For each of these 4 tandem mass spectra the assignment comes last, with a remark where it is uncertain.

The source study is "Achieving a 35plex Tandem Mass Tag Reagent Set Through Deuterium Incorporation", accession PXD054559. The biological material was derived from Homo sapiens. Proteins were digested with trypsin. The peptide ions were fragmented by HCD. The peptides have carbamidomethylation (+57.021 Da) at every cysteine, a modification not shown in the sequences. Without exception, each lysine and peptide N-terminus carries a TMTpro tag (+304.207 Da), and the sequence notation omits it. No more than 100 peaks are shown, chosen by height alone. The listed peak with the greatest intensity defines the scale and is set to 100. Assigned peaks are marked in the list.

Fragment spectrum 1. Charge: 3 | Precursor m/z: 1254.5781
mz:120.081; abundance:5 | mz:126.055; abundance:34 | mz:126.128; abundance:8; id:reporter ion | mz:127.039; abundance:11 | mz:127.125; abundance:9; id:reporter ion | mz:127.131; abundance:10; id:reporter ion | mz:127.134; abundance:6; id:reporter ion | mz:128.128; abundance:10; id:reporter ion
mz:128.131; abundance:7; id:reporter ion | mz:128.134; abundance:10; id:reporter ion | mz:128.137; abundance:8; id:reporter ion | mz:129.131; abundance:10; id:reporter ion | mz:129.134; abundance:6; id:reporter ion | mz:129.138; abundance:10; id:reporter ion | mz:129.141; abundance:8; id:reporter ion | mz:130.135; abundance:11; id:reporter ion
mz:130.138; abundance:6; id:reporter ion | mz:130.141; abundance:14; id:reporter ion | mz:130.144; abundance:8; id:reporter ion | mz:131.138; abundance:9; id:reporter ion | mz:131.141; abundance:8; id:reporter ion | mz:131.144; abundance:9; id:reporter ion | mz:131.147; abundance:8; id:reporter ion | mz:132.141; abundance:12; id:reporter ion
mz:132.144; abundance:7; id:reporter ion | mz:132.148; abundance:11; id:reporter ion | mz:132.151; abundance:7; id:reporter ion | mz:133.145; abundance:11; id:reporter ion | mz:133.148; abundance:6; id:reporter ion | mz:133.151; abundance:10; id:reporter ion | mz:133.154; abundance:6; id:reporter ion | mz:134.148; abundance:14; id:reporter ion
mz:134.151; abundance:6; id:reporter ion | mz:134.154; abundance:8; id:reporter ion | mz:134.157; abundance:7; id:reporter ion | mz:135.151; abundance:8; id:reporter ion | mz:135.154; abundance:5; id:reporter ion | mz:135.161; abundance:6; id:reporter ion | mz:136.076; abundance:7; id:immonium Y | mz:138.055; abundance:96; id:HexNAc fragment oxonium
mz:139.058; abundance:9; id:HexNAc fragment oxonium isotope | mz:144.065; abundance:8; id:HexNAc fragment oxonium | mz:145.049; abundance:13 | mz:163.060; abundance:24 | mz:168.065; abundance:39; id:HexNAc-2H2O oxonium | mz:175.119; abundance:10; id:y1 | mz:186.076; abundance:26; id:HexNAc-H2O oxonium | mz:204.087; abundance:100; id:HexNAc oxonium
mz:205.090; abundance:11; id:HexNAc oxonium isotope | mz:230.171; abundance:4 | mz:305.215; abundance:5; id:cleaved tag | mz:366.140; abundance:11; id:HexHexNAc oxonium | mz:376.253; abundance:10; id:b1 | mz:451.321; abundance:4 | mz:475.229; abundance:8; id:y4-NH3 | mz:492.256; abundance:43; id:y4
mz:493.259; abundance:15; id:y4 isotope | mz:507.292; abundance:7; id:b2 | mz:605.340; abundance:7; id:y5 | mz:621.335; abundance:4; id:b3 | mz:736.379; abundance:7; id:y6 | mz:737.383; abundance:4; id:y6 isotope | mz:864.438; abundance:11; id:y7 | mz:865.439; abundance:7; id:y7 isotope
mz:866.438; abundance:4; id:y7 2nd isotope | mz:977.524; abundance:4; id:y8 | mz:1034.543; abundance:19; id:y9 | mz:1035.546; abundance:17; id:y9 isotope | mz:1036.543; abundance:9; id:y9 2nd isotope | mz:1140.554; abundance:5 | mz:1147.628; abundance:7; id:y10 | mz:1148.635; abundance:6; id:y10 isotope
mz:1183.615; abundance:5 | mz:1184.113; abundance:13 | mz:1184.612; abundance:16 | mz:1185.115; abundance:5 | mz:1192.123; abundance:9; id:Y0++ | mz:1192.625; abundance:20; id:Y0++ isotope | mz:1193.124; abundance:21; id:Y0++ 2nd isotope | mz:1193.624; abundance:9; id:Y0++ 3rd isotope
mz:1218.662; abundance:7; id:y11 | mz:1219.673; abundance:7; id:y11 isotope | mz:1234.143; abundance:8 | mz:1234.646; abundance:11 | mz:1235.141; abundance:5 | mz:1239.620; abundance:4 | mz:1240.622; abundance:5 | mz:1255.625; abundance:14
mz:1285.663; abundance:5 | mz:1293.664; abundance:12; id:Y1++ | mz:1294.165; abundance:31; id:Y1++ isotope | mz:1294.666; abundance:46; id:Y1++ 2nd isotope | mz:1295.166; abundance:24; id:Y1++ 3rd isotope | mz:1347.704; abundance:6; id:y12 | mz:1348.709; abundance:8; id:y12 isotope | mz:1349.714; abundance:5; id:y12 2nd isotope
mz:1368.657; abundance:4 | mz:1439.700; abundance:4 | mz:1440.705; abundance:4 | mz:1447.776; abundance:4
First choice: AMN[+1378.4757]TSQVEALGIQMLPGYR 0.90

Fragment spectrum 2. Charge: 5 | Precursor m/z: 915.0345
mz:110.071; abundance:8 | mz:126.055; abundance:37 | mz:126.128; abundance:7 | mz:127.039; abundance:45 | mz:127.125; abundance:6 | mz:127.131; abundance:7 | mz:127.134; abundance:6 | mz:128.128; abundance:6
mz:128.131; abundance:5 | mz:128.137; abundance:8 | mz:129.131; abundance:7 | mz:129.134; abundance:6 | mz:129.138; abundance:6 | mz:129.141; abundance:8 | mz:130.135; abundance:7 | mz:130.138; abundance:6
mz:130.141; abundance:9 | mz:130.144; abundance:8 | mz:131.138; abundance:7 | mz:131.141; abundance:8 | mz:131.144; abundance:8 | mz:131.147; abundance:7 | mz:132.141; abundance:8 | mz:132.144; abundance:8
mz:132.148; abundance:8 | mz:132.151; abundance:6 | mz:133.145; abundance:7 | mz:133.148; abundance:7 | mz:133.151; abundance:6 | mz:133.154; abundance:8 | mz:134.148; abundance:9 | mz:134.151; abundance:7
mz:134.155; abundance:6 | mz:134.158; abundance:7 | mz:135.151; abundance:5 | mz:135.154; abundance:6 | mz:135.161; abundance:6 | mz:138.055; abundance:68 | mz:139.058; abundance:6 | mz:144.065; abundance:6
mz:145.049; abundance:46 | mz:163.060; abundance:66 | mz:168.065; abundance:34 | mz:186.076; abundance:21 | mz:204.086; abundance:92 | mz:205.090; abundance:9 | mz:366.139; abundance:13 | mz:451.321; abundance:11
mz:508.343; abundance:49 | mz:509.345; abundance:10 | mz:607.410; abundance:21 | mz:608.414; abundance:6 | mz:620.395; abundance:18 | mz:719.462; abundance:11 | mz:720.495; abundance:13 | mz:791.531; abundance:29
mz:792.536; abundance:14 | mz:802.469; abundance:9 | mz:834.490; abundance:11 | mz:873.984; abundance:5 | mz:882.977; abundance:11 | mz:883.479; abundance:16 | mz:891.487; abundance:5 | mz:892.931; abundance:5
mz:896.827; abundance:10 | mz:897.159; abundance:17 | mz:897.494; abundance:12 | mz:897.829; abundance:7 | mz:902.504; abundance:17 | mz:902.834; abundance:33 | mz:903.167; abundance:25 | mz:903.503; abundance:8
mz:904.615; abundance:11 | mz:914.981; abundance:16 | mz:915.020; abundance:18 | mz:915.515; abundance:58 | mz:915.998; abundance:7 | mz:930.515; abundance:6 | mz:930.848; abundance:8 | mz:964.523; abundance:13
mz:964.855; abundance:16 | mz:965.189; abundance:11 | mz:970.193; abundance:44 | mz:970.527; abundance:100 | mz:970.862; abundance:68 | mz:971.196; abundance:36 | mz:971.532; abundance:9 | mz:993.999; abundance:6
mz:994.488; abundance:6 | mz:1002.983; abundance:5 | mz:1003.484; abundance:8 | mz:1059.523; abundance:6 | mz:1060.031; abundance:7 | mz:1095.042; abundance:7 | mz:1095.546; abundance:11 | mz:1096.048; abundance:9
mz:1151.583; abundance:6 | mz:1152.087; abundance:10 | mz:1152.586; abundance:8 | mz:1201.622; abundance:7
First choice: unknown

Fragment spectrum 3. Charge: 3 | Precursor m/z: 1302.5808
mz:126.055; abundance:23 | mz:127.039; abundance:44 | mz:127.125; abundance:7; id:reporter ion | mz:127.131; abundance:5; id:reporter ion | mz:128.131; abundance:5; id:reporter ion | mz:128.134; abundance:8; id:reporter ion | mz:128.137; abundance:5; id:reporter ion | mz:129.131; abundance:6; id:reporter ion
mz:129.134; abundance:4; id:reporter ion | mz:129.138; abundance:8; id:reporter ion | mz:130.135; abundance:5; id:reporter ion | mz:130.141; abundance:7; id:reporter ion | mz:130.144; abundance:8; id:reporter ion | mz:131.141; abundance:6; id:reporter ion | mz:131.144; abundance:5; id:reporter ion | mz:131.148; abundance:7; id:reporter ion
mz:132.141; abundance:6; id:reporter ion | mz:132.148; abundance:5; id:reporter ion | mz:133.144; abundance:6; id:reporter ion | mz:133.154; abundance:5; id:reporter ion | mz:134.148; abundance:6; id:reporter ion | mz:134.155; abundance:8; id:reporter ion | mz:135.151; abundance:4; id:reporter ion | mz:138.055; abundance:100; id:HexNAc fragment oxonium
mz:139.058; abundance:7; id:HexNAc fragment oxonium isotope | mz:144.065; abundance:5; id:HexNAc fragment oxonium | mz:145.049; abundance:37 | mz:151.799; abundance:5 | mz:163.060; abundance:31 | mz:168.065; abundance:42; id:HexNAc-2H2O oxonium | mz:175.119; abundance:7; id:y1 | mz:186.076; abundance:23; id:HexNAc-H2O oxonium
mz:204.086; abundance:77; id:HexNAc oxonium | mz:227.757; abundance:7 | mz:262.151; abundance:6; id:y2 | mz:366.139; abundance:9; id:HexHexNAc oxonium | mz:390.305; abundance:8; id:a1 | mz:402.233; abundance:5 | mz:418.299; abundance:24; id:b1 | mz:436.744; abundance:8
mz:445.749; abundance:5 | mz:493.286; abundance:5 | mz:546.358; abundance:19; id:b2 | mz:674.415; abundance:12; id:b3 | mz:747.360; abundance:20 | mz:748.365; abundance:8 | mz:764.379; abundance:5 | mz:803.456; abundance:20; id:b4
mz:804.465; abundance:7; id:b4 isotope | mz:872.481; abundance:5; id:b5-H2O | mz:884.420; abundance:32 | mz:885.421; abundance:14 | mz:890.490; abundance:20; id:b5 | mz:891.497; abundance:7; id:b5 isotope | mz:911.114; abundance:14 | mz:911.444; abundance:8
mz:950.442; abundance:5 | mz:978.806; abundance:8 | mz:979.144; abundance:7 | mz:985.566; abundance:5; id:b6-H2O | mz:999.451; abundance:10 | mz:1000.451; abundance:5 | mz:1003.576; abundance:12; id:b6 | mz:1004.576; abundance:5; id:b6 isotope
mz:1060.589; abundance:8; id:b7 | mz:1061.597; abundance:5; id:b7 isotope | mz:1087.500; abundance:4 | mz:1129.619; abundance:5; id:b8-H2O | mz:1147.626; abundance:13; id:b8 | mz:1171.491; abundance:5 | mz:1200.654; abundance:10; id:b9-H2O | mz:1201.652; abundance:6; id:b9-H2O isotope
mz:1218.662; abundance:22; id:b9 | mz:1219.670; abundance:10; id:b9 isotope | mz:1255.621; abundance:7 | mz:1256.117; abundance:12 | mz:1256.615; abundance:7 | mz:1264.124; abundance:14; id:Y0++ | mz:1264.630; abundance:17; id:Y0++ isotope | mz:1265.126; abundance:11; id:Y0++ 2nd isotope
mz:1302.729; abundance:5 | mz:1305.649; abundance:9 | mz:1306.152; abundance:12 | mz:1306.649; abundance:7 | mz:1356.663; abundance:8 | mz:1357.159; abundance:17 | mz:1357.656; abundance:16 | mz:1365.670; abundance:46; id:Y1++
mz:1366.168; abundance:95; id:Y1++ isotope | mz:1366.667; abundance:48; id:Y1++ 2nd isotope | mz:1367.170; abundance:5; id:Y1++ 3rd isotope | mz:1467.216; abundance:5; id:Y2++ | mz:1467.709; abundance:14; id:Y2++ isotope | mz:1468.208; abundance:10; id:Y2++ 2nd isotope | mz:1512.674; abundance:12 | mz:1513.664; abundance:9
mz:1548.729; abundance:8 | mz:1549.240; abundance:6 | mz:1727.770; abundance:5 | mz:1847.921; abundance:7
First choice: IQQESLGSAPLMGDDHPN[+1378.4757]ASR 0.90

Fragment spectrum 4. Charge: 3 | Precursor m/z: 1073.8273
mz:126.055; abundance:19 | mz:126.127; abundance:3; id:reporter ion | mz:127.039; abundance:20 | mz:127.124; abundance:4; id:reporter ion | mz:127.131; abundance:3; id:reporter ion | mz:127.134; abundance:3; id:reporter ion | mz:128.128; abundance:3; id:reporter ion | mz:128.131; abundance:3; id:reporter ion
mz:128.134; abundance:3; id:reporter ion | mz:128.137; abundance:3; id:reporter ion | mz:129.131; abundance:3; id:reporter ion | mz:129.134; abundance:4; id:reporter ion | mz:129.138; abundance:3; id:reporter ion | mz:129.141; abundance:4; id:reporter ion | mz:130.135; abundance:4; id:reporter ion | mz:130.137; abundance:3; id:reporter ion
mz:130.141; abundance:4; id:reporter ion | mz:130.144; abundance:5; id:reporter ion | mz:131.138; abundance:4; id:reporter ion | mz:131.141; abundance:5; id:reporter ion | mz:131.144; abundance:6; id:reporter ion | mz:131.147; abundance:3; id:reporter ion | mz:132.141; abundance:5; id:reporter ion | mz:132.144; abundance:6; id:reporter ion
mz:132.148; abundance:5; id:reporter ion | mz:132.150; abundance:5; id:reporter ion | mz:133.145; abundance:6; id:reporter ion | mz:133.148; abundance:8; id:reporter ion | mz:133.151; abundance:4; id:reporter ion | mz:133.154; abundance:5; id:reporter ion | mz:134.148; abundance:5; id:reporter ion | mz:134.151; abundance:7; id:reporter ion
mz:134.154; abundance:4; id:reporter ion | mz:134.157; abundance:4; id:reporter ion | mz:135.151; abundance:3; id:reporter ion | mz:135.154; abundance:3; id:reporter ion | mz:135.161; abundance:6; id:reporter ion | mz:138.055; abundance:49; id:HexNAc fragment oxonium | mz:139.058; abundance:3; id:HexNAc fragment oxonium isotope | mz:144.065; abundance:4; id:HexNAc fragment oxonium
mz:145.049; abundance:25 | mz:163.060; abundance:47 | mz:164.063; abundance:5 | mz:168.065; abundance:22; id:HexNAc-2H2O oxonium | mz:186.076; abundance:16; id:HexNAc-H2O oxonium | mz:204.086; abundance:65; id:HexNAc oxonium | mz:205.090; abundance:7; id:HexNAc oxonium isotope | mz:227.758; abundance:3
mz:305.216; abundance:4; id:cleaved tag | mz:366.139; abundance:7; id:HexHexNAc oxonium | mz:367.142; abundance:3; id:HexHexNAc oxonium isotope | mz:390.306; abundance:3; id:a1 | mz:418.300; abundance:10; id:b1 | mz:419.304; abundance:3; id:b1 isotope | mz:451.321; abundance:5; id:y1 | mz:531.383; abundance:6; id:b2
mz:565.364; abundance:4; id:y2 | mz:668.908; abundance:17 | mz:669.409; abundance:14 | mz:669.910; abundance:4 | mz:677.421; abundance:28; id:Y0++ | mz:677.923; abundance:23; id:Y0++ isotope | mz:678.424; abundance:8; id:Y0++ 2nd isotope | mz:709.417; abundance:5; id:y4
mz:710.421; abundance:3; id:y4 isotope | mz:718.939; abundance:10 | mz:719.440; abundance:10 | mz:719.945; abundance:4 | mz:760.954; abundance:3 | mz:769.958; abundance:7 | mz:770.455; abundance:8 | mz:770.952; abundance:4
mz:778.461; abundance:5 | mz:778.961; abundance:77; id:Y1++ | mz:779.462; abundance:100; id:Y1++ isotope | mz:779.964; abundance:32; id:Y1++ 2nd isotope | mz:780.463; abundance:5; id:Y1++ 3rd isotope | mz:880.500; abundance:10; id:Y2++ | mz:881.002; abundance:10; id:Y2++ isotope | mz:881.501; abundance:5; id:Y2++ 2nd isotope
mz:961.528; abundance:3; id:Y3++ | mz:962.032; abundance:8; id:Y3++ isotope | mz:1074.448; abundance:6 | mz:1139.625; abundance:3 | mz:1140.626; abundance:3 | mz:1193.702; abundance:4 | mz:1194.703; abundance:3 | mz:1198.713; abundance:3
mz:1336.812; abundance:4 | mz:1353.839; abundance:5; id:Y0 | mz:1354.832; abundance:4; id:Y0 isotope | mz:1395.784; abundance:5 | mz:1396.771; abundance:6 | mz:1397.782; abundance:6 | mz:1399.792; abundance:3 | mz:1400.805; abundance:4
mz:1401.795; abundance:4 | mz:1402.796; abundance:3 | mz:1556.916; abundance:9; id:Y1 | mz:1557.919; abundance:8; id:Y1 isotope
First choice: ILN[+1864.6342]GSNK with an M+1 precursor 0.90